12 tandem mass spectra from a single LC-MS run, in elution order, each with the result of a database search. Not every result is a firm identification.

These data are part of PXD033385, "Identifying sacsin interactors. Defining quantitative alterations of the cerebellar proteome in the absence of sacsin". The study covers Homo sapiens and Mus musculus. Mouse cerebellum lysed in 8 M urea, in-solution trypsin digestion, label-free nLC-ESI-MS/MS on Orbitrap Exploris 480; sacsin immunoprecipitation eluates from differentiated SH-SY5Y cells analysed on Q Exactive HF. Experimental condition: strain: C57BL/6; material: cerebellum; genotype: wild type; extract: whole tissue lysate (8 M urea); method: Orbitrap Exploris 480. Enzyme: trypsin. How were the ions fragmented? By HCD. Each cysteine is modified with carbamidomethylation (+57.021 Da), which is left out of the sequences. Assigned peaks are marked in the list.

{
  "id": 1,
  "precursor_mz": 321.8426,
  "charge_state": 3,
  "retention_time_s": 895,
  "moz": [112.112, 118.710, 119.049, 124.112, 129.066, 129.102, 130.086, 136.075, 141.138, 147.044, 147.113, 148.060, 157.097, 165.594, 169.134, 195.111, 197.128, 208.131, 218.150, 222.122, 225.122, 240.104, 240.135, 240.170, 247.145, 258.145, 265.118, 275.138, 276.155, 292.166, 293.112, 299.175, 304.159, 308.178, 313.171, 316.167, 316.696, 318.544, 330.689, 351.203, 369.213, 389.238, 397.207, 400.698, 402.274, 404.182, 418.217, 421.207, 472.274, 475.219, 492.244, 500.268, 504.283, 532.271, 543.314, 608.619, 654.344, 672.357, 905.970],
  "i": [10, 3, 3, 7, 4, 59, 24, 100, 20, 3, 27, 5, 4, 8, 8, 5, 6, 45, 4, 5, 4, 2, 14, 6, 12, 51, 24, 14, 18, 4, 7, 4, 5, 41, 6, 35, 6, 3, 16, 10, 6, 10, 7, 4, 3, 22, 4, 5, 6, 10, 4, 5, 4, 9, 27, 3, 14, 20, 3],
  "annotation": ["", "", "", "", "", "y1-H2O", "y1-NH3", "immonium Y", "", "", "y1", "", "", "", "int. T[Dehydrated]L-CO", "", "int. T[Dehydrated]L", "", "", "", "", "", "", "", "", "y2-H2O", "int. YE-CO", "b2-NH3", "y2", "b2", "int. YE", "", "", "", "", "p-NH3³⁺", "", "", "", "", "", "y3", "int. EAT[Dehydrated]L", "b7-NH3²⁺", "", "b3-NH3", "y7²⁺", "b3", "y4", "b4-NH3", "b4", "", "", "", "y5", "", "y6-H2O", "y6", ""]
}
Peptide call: KYEAT[Dehydrated]LEK
Confidence in the match: 85%
Other contenders: other, probability 15%

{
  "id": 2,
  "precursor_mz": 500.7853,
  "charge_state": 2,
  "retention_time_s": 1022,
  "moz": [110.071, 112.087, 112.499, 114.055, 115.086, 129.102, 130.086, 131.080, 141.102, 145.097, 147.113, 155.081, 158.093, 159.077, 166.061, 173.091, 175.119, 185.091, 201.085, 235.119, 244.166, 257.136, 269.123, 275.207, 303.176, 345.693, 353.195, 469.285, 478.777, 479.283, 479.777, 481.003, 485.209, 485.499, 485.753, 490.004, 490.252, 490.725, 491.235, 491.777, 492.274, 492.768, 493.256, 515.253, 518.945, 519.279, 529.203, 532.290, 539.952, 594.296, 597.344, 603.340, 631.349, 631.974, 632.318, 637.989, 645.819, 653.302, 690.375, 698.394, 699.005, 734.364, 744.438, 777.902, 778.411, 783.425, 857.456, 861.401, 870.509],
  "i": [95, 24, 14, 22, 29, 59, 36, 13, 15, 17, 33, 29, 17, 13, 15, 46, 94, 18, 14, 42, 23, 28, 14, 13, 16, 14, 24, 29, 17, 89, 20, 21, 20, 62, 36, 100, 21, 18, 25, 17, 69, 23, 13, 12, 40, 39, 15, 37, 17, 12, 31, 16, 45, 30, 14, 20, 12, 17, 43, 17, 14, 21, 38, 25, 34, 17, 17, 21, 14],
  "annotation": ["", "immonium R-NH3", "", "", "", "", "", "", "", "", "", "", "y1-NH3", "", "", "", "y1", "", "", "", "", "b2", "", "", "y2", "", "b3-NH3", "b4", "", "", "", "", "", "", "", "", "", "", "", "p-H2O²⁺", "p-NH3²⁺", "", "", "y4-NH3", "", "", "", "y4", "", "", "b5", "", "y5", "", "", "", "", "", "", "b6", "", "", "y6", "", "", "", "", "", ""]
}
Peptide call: [Carbamyl]-GRLVQTQR
Confidence in the match: 85%
Other contenders: other, probability 15%

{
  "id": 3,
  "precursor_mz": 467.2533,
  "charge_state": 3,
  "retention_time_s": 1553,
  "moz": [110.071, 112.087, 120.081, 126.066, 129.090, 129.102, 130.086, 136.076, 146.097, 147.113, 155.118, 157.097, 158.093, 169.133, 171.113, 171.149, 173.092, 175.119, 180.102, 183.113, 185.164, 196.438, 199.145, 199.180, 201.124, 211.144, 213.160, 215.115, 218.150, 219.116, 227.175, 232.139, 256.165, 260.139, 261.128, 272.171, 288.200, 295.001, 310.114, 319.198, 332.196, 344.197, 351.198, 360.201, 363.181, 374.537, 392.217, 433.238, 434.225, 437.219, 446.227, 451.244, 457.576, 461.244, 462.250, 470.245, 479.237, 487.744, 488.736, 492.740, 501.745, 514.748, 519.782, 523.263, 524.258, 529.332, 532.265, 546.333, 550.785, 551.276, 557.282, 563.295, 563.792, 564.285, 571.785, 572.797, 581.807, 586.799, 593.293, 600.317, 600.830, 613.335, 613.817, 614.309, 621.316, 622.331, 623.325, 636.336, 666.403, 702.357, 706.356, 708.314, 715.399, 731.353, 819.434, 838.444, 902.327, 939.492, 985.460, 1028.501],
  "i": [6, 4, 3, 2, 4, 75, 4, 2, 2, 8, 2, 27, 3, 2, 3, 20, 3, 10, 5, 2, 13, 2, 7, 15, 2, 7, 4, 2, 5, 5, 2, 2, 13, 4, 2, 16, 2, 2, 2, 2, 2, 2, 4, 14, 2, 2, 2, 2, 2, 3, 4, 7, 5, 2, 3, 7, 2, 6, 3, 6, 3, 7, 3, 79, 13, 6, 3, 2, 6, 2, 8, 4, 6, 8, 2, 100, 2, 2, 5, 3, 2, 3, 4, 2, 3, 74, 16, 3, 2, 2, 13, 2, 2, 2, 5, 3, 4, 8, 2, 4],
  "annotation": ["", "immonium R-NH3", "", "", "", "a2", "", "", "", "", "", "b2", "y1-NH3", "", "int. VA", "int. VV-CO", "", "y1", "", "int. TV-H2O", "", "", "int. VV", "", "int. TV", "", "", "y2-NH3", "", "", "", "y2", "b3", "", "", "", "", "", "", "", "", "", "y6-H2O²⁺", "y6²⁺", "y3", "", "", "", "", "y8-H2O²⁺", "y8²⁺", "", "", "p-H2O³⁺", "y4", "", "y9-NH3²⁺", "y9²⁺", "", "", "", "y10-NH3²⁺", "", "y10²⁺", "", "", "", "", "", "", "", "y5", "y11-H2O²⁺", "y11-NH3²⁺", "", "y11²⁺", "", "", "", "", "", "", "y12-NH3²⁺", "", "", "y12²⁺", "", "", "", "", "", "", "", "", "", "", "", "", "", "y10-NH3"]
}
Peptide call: GVVVAT[Dehydrated]GDRTVMGR
Confidence in the match: 75%
Other contenders: GVVVATGD[Dehydrated]RTVMGR, probability 15%; other, probability 10%

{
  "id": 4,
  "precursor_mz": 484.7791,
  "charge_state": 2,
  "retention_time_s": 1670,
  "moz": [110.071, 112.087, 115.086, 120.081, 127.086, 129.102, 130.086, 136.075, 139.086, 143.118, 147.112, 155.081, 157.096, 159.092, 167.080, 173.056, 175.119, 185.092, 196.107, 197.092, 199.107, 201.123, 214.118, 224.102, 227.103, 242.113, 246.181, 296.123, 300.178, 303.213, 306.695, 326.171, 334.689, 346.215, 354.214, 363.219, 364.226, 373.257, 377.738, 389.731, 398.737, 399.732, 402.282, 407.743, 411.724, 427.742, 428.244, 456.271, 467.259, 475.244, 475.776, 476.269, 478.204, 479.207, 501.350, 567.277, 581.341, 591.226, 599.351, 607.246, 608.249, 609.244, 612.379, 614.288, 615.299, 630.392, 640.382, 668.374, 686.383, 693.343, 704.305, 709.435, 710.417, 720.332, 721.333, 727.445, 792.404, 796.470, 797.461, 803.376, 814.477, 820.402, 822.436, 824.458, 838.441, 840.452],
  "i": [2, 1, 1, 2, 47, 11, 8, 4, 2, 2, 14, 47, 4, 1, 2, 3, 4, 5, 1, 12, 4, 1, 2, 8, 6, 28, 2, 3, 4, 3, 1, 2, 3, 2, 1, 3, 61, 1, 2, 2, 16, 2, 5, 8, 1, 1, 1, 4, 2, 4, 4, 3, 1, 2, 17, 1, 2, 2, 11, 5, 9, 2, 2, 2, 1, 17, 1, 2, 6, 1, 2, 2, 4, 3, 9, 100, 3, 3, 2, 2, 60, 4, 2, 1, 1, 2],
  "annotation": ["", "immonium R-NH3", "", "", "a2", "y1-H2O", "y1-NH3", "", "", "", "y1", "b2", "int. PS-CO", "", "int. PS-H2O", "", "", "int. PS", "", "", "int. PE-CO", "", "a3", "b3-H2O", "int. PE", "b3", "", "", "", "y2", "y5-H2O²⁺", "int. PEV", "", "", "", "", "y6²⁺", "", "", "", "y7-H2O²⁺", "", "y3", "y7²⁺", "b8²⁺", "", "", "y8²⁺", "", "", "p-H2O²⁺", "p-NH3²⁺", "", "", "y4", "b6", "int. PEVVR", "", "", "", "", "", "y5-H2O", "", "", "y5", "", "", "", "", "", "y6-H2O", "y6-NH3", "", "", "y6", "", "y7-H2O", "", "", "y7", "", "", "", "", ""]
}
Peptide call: GPSPEVVRK
Confidence in the match: 99%
Other contenders: -

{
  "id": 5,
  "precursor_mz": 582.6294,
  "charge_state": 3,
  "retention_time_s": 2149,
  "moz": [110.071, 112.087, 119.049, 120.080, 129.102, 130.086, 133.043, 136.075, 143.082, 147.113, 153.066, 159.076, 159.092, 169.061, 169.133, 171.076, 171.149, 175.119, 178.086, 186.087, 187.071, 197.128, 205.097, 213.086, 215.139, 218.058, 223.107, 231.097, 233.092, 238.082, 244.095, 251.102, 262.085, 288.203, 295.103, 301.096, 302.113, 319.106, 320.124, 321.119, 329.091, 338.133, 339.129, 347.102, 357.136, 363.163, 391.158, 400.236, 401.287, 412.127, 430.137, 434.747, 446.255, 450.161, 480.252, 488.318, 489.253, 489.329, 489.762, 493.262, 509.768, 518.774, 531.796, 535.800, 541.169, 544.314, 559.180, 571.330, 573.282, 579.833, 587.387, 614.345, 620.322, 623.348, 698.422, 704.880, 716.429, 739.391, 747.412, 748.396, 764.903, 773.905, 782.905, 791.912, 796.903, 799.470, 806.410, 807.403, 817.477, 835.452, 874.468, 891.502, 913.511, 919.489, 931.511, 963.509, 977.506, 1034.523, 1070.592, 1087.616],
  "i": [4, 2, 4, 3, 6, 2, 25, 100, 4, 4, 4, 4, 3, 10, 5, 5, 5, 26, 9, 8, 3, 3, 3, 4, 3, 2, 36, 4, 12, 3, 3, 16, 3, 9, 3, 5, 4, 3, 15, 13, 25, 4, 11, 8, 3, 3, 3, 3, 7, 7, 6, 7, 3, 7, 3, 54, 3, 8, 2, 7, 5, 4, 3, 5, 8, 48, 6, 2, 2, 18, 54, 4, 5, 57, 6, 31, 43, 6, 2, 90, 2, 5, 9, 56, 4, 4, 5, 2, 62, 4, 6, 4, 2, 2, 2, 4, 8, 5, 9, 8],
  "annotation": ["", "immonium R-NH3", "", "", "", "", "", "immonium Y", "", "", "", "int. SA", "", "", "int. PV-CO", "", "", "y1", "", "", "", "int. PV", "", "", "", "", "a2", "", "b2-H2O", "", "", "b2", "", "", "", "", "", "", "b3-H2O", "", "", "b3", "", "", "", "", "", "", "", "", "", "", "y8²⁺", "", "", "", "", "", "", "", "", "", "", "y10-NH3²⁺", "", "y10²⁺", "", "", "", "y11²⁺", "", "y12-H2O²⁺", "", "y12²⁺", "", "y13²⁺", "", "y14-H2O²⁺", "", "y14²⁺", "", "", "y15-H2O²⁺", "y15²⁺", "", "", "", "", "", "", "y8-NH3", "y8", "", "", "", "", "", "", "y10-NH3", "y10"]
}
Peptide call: YSSYSAPVSSSLSVRR
Confidence in the match: 99%
Other contenders: -

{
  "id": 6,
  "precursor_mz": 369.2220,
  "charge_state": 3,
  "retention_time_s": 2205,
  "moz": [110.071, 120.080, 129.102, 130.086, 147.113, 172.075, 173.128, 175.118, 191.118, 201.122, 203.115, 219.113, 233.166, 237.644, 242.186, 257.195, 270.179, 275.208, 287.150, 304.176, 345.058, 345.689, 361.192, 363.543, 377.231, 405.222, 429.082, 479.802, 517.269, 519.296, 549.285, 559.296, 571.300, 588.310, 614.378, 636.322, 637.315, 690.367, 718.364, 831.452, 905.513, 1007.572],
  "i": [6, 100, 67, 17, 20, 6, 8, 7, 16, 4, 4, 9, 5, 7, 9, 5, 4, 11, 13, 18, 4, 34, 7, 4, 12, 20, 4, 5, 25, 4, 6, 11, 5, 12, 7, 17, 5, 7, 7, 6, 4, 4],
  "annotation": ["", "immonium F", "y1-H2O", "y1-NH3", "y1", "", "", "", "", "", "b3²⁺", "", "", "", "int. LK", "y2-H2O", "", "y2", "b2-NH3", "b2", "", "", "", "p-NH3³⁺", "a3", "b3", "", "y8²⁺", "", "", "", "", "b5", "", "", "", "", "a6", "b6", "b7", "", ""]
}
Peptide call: FRTPS[Dehydrated]FLKK
Confidence in the match: 85%
Other contenders: other, probability 15%

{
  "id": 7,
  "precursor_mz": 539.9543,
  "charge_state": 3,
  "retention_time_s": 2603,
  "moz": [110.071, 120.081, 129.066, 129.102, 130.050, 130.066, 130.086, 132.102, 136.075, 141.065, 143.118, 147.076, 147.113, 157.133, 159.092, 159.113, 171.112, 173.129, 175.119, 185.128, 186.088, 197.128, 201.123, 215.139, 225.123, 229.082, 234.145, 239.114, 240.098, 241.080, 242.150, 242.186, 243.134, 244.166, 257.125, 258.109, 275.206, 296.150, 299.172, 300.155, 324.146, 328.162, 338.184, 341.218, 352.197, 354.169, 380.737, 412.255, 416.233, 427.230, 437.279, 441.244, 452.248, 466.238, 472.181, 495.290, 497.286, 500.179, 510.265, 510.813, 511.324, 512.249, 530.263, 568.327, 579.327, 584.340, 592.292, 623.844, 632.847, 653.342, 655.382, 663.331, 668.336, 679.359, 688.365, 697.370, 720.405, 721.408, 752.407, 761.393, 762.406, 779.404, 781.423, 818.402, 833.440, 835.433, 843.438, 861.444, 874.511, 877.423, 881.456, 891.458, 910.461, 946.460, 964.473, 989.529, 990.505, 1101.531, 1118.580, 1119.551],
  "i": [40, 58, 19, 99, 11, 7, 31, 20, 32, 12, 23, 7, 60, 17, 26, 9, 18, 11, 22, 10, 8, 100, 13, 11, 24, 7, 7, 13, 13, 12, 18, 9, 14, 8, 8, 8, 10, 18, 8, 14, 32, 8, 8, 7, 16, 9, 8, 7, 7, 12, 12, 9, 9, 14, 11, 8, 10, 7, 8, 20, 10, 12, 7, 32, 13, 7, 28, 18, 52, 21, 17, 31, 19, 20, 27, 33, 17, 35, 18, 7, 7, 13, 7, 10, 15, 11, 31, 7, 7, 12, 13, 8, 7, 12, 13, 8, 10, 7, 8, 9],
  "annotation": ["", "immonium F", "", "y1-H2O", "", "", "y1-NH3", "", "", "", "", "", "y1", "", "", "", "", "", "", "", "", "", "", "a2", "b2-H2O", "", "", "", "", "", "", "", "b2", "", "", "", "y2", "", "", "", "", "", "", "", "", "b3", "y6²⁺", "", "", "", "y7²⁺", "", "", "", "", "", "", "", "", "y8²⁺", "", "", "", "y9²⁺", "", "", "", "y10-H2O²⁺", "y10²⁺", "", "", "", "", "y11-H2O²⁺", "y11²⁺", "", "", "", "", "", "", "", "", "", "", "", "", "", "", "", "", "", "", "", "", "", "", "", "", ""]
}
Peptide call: ELE[Dehydrated]EDFIRSELKK
Confidence in the match: 50%
Other contenders: ELEE[Dehydrated]DFIRSELKK, probability 35%; other, probability 15%

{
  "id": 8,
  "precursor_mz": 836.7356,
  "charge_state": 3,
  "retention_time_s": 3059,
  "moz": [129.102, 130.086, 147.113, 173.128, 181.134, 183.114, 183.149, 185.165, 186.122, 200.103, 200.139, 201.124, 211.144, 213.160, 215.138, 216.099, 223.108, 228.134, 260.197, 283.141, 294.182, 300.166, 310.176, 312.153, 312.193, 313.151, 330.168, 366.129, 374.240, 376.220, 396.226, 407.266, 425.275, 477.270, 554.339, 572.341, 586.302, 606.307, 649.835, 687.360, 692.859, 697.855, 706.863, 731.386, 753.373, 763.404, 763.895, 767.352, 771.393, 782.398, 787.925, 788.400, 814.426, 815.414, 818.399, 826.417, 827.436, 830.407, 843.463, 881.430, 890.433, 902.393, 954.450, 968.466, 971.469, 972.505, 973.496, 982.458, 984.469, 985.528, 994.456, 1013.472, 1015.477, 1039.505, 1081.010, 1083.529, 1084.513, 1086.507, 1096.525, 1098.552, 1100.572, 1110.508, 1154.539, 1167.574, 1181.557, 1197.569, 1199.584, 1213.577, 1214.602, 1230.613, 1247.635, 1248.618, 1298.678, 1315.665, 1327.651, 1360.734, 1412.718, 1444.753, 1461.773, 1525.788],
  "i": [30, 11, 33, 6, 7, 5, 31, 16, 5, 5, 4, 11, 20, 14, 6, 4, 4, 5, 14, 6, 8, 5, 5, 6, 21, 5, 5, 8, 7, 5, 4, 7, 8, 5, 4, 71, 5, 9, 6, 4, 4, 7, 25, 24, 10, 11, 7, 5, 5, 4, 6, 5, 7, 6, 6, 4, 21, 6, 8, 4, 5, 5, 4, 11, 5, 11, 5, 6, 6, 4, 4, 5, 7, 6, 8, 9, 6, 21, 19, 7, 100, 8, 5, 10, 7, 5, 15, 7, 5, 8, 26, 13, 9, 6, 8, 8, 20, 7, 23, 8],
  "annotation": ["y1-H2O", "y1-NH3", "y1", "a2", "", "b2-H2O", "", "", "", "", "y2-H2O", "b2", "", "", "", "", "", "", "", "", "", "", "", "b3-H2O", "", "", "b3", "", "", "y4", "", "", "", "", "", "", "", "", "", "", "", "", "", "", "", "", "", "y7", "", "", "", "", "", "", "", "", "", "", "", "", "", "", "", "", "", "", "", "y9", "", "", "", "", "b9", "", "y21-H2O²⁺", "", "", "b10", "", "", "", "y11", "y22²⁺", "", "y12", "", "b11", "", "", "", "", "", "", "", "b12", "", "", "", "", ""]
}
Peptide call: LSELDDRADALQAGASQFES[Formyl]SAAK
Confidence in the match: 30%
Other contenders: other, probability 70%

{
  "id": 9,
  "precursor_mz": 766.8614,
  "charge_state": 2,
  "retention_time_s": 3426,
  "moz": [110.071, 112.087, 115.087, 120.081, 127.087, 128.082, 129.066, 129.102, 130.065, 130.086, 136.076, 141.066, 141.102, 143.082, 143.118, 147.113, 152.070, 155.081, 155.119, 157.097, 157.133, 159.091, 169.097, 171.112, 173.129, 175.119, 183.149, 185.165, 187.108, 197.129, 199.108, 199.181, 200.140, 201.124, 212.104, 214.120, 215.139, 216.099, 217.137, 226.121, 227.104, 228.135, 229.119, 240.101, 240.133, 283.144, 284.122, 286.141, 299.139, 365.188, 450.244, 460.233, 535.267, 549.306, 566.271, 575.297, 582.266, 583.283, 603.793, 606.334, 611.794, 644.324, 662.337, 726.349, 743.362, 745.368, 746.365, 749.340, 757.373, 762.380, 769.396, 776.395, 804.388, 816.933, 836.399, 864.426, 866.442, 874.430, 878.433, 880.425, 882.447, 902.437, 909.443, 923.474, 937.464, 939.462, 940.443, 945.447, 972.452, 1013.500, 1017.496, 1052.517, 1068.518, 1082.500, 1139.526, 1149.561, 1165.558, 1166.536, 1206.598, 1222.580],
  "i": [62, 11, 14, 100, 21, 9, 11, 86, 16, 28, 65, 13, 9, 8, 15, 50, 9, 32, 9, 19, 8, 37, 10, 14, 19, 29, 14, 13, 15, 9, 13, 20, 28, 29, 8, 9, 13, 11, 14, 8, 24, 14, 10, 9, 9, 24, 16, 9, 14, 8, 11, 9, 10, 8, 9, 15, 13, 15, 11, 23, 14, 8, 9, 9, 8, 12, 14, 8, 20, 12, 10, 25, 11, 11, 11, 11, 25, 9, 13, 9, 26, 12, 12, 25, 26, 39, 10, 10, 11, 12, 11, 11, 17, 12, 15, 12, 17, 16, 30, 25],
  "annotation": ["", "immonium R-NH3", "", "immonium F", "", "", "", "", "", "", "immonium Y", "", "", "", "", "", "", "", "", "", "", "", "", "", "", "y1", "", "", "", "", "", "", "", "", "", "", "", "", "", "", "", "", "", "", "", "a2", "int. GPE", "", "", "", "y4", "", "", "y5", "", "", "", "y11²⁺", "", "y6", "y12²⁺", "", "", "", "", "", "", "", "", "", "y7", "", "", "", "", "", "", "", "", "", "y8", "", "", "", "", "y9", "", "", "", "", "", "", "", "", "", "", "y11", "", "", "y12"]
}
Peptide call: FYGPEGP[Oxidation]YGVFAGR
Confidence in the match: 65%
Other contenders: FYGP[Oxidation]EGPYGVFAGR, probability 10%; other, probability 25%

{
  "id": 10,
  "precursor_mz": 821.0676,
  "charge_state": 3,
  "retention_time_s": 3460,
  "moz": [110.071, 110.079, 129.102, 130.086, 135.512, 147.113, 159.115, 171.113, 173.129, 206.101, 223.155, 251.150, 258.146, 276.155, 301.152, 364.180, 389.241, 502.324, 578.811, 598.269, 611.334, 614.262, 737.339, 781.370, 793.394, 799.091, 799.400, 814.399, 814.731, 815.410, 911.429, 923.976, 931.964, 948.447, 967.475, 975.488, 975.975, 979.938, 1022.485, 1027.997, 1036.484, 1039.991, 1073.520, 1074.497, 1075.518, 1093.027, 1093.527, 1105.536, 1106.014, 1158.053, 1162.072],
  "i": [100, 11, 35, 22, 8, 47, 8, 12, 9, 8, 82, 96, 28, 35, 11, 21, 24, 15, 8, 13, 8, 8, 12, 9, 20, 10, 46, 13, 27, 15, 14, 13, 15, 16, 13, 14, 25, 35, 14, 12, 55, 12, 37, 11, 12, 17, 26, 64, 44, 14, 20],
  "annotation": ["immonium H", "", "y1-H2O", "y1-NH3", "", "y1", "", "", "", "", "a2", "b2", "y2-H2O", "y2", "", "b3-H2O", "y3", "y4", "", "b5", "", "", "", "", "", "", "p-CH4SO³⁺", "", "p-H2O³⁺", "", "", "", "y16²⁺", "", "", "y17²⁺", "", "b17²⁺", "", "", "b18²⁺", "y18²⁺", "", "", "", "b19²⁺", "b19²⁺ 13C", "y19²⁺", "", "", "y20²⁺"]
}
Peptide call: HLMESPANEM[Oxidation]TPTRFAEIIEK at M+1
Confidence in the match: 80%
Other contenders: other, probability 20%

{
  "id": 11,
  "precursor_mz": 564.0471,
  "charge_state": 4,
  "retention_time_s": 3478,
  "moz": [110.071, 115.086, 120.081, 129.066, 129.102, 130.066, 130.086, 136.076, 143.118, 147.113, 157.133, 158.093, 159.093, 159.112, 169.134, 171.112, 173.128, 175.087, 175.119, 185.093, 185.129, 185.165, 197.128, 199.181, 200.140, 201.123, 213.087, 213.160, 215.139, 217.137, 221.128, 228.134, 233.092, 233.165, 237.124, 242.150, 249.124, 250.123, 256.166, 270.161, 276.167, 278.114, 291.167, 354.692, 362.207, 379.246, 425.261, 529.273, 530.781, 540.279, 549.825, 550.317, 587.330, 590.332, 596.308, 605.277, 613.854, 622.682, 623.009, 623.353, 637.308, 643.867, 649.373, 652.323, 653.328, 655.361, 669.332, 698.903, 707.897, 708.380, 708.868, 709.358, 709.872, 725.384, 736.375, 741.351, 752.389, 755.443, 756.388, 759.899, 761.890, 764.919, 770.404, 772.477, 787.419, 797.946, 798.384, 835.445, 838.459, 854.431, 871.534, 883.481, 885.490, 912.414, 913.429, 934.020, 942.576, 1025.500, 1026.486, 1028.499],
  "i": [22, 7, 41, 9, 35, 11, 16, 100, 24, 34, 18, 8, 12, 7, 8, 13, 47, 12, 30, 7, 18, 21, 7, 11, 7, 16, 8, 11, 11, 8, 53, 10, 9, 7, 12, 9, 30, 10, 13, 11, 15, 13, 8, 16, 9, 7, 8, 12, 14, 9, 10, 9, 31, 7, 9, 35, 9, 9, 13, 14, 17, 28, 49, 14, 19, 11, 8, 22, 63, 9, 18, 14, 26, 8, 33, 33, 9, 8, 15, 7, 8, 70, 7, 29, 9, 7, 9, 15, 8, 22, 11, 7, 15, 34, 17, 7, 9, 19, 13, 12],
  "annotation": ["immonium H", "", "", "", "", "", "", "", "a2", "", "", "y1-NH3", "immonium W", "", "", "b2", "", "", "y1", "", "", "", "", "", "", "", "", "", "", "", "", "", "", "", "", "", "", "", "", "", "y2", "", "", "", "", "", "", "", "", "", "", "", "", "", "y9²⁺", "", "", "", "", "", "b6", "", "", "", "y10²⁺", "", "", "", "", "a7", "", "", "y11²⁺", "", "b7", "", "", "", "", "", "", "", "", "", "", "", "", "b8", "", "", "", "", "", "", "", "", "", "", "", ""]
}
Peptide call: AVQHSNVVINLIGREW[Dioxidation]ETR
Confidence in the match: 35%
Other contenders: other, probability 65%

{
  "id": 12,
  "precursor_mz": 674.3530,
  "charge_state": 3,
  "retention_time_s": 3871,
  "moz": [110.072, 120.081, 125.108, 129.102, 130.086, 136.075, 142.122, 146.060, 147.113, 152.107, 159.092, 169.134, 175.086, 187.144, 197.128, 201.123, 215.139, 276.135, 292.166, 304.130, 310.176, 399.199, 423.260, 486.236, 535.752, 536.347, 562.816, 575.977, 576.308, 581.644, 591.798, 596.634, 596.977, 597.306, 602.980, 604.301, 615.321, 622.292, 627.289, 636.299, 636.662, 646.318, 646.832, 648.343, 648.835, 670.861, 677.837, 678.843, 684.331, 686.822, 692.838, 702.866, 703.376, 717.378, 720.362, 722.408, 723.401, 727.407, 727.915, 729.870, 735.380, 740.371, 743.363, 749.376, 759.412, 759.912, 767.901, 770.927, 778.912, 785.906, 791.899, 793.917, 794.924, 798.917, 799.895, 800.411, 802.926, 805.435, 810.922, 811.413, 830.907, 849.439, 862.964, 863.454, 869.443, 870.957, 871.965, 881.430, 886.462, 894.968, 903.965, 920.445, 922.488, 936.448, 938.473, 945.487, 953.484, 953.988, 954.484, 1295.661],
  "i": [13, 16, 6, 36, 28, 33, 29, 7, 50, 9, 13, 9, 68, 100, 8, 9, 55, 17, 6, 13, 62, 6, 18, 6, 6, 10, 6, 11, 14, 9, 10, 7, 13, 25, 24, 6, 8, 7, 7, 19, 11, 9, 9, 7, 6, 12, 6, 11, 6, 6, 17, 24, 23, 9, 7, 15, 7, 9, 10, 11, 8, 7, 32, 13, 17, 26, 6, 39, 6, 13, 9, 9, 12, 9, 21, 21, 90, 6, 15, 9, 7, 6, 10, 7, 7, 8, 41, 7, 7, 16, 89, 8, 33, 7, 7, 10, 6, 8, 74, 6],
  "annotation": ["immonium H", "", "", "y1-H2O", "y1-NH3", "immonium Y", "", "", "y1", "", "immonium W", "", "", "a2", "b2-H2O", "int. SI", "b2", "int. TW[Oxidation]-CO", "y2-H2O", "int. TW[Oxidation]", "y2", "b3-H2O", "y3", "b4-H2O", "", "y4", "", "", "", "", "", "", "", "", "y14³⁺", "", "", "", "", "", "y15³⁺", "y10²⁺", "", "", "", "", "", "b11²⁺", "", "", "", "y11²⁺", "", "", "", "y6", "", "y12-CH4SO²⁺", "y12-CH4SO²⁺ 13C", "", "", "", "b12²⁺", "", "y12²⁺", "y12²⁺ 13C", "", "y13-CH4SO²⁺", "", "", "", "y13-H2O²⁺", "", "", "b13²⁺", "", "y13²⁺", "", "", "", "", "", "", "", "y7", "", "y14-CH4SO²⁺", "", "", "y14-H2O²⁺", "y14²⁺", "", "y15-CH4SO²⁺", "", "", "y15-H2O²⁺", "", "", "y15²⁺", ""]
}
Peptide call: ITW[Oxidation]SIIREHM[Oxidation]GEILYK
Confidence in the match: 75%
Other contenders: other, probability 25%